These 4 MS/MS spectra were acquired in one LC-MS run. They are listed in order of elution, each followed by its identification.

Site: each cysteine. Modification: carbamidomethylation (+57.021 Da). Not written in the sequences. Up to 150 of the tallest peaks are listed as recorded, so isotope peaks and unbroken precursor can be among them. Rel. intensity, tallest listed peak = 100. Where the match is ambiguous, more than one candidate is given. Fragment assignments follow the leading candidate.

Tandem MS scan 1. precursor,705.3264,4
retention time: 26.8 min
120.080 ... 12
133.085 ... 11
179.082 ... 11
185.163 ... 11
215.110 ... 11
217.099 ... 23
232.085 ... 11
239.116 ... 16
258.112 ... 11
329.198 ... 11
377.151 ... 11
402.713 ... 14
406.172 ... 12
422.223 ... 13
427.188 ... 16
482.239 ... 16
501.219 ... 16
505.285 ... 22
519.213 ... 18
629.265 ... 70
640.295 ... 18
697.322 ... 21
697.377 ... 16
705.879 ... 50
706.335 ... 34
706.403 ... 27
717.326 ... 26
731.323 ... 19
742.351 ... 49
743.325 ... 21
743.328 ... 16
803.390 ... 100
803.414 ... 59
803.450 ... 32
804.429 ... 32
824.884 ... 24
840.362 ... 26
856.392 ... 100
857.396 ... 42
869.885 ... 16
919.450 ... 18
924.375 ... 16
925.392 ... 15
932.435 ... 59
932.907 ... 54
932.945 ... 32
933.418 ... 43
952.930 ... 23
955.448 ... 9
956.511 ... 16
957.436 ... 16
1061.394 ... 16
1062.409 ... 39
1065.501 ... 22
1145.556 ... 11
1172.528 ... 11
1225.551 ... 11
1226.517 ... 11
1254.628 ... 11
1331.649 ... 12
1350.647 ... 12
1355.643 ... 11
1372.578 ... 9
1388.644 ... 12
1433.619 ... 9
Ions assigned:
505.29 y4
803.41 y7
1065.50 y9
1225.55 y10
1433.62 y12
717.33 y12^2
932.44 y16^2
501.22 b4
629.27 b5
742.35 b6
856.39 b7
955.45 b8
217.10 b2-H2O
120.08 Imm-F
857.40 b7 isotope
932.95 y16^2 isotope
Proposed sequence: AYHEQLNVSEITHACFDPSNQMVK
Confidence: 0.90
Precursor mass error: -3.0 ppm
Bonds covered: 10 of 23
Precursor neutral mass: 2817.276 Da

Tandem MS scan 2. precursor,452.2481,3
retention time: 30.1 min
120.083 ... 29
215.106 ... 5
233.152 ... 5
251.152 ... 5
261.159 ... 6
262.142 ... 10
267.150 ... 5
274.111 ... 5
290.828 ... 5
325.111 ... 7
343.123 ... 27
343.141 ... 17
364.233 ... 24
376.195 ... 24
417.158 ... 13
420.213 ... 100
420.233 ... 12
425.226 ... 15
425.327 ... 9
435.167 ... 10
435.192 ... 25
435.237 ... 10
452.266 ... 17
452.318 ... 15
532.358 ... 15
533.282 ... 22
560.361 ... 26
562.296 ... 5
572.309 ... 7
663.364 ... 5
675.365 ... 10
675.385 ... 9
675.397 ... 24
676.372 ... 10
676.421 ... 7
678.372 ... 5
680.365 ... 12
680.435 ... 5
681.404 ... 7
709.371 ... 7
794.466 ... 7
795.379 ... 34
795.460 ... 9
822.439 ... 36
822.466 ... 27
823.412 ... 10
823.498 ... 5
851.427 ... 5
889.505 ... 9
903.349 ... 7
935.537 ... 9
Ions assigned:
262.14 y2
420.21 y4
267.15 y5^2
680.37 y6
795.38 y7
251.15 b2
364.23 b3
560.36 b5
675.39 b6
822.44 b7
935.54 b8
261.16 internal FI
572.31 internal PVDFI
120.08 Imm-F
Proposed sequence: IHLPVDFITGDK
Confidence: 0.99
Precursor mass error: -5.0 ppm
Bonds covered: 7 of 11
Precursor neutral mass: 1353.722 Da

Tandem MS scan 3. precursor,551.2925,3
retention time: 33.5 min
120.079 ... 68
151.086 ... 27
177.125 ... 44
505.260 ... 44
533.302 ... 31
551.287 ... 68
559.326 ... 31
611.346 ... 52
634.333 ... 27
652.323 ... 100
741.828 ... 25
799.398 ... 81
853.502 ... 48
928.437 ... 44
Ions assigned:
505.26 y5
652.32 y6
799.40 y7
928.44 y8
611.35 b6
120.08 Imm-F
Proposed sequence: LAQQLGLEFFEASAK
Confidence: 0.90
Precursor mass error: -3.7 ppm
Bonds covered: 5 of 14
Protein match: Ras family protein (T265_01677, A0A075A948)
Precursor neutral mass: 1650.856 Da

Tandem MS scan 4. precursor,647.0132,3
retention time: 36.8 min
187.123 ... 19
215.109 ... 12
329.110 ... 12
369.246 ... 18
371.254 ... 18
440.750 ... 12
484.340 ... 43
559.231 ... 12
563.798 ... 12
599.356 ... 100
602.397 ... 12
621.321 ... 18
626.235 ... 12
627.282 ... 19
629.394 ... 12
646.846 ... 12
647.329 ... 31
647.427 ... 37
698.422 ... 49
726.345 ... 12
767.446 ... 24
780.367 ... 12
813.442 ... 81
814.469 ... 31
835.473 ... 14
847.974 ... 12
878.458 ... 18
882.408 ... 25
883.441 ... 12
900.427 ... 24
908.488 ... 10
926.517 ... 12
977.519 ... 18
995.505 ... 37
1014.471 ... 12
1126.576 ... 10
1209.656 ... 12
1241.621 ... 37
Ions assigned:
599.36 y5
698.42 y6
813.44 y7
926.52 y8
627.28 b5
726.35 b6
900.43 b8
1126.58 b10
563.80 b10^2
1241.62 b11
621.32 b11^2
882.41 b8-H2O
995.51 b9-H2O
Proposed sequence: NDFHLVSSILDVDIVPR
Confidence: 0.90
Precursor mass error: -1.7 ppm
Bonds covered: 7 of 16
Precursor neutral mass: 1938.018 Da

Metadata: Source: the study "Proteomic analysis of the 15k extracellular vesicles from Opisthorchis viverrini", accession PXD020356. The biological source of the sample is Opisthorchis viverrini. The study characterises the proteome of the larger extracellular vesicles (microvesicles pelleting at 15,000 g) released by the liver fluke Opisthorchis viverrini. Vesicles were split into surface-exposed peptides, luminal cargo and membrane-associated proteins, and each fraction was analysed by LC-MS/MS. Recorded for this sample: material: extracellular vesicles pelleting at 15,000 g (microvesicles); extract: EV cargo (luminal) proteins. Cleavage enzyme: trypsin. Acquisition was done on TripleTOF 6600.